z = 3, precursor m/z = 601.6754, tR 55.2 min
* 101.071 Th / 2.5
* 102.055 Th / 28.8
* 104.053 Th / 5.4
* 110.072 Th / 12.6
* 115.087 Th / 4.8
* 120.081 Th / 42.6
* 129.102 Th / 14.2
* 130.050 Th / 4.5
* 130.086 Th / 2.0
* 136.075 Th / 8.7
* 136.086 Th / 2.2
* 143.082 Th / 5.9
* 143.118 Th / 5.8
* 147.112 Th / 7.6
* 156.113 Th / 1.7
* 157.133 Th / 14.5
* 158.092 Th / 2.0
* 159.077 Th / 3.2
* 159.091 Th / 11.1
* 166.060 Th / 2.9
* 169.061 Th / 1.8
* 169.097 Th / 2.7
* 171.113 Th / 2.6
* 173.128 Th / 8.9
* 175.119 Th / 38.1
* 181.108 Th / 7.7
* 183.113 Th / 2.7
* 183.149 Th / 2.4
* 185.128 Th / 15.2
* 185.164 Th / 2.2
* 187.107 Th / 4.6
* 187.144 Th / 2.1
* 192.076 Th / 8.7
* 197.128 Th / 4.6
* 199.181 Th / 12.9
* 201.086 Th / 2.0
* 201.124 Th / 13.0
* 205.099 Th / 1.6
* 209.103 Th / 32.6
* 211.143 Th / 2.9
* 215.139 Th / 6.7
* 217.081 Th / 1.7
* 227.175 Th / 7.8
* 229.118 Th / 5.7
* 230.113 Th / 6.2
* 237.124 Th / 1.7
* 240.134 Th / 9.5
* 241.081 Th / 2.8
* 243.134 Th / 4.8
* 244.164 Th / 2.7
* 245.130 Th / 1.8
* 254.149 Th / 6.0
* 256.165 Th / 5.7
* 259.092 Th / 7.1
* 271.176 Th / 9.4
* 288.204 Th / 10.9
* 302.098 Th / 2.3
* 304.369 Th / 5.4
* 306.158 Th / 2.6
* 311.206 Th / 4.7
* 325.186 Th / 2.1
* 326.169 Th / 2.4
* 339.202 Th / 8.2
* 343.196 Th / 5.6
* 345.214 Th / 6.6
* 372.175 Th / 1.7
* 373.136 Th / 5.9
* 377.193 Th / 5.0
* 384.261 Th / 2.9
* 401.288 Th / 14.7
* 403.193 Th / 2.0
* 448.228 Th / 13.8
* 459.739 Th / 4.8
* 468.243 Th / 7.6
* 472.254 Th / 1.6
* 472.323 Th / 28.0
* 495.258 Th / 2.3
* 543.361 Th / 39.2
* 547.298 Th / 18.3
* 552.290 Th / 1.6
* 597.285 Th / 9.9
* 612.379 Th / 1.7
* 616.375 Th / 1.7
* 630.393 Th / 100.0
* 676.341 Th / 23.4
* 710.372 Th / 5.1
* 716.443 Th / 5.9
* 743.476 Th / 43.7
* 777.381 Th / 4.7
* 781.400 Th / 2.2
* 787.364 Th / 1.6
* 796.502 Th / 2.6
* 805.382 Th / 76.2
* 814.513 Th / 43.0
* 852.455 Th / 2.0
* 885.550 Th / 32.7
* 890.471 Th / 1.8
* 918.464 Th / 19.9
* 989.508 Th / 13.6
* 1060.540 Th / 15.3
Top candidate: AHPAAAE(me)E(me)LAALSAALLR [strong, 90%]
Calculated mass: 1802.0050 Da; Bonds covered: 14 of 17; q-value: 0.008; Observed mass: 1802.004 Da; Order not shown by the fragments: A1-H2, A6-E8
Marked peaks:
  110.07 imm. H
  115.09 int. AA-CO
  143.08 int. AA
  157.13 int. LA-CO
  158.09 y1-NH3
  159.08 int. SA
  169.10 int. PA
  173.13 int. LS-CO
  175.12 y1
  181.11 a2
  183.11 int. LS-H2O
  185.13 int. LA
  199.18 int. LL-CO
  201.12 int. LS
  209.10 b2
  227.18 int. LL
  230.11 int. SAA
  240.13 int. PAA
  256.17 int. LAA
  271.18 y2-NH3
  288.20 y2
  306.16 b3
  343.20 int. AALS
  377.19 b4
  384.26 y3-NH3
  401.29 y3
  403.19 b8++
  448.23 b5
  459.74 b9++
  472.32 y4
  495.26 b10++
  543.36 y5
  597.29 int. PAAAE(me)E(me)
  612.38 y6-H2O
  630.39 y6
  743.48 y7
  787.36 b8-H2O
  796.50 y8-H2O
  805.38 b8
  814.51 y8
  885.55 y9
  890.47 a9
  918.46 b9
  989.51 b10
  1060.54 b11

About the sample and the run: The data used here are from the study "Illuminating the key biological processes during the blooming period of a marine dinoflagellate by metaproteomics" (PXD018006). Organism(s): Prorocentrum donghaiense. Trypsin digestion, Strata-X C18 desalting, high-pH reversed-phase fractionation into 10 fractions, each analysed twice by nano-LC-MS/MS on a Q Exactive HF, data-dependent top-30 acquisition, label-free. Recorded for this sample: material: cells (field phytoplankton); setting: coastal sea, dinoflagellate bloom area; extract: tryptic peptides, high-pH reversed-phase fraction. Protease for the digest: trypsin. Acquisition: HCD on Q Exactive HF.